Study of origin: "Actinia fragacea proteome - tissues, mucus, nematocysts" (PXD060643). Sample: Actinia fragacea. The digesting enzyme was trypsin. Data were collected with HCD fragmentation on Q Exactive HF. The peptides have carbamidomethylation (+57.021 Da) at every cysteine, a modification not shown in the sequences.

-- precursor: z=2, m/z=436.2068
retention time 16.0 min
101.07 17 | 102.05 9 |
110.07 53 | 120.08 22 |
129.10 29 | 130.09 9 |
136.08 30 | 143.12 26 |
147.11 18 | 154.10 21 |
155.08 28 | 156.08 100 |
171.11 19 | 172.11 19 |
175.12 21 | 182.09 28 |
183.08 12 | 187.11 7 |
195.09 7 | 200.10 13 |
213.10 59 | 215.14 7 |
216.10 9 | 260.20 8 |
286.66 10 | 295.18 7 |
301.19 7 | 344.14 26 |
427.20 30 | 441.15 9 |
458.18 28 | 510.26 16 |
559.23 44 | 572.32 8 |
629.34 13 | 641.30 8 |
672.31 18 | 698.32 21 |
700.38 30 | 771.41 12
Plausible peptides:
1. QALTNMGH: 0.99
Modified residues: none | Theoretical neutral mass: 870.4018 Da | Matched intensity: 62% | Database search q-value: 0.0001 | From protein: 2-iminobutanoate/2-iminopropanoate deaminase-like isoform X2 (LOC116288938, A0A6P8HGF7) | Location: 65-72 | Specificity: one end was not made by the enzyme | Residues whose order the peaks leave open: Q1-A2
Fragment matches: 101.07 is a1, 110.07 is imm(H), 156.08 is y1, 172.11 is a2, 182.09 is b2-H2O, 183.08 is b2-NH3, 195.09 is y2-H2O, 200.10 is b2, 213.10 is y2, 215.14 is internal-LT, 216.10 is internal-TN, 295.18 is b3-H2O, 344.14 is y3, 427.20 is precursor-H2O^2+, 441.15 is y4-NH3, 458.18 is y4, 510.26 is b5-H2O, 559.23 is y5, 641.30 is b6-H2O, 672.31 is y6, 698.32 is b7-H2O